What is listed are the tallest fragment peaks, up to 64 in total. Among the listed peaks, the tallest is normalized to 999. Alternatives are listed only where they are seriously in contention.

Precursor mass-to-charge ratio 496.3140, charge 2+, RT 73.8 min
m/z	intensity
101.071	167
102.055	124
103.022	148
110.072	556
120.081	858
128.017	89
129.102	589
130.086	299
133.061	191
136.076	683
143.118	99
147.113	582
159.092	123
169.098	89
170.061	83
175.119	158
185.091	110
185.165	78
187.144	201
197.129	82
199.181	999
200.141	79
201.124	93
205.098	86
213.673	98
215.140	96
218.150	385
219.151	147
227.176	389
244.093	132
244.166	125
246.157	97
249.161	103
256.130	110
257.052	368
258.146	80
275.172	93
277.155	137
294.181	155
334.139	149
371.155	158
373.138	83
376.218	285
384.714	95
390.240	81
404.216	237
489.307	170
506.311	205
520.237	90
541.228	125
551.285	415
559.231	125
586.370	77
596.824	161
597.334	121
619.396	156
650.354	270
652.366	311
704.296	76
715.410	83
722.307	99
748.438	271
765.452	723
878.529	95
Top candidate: LILYLTQK
Match confidence: very high
Molecular formula: C48H82N10O12 | Error: +2.1 ppm | Bond coverage: 7 of 7 | Taxon: Mus musculus | Observed mass: 990.613 Da | Residues the ladder does not order: none
Explained peaks:
101.071	167	imm. Q
102.055	124	?
103.022	148	?
110.072	556	?
120.081	858	?
128.017	89	?
129.102	589	y1-H2O
130.086	299	y1-NH3
133.061	191	?
136.076	683	imm. Y
143.118	99	?
147.113	582	y1
159.092	123	?
169.098	89	?
170.061	83	?
175.119	158	?
185.091	110	?
185.165	78	?
187.144	201	?
197.129	82	?
199.181	999	a2
200.141	79	?
201.124	93	?
205.098	86	?
213.673	98	?
215.140	96	?
218.150	385	?
219.151	147	?
227.176	389	b2
244.093	132	?
244.166	125	?
246.157	97	?
249.161	103	?
256.130	110	?
257.052	368	?
258.146	80	y2-NH3
275.172	93	y2
277.155	137	?
294.181	155	?
334.139	149	?
371.155	158	?
373.138	83	?
376.218	285	y3
384.714	95	?
390.240	81	int. ILY
404.216	237	?
489.307	170	y4
506.311	205	?
520.237	90	?
541.228	125	?
551.285	415	?
559.231	125	?
586.370	77	?
596.824	161	?
597.334	121	?
619.396	156	?
650.354	270	?
652.366	311	y5
704.296	76	?
715.410	83	?
722.307	99	?
748.438	271	?
765.452	723	y6
878.529	95	y7
Probably co-isolated: SPASDTYIVFGEAK (3+, m/z 495.58): b2 185.091, y2 218.150, b3 256.130, y4 404.216, y5 551.285, y6 650.354

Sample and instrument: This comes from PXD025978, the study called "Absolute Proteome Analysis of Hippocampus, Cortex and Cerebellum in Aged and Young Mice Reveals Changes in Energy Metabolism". The sample analysed here came from Mus musculus. Label-free total protein approach proteomics comparing young (1 month) and aged (22 month) mouse brains. Hippocampus, frontal cortex and cerebellum from five animals per age group were analysed to assess age-related changes in energy metabolism and neurotransmission proteins. enzyme=trypsin. Fragmentation was carried out by HCD, with Q Exactive HF as the instrument.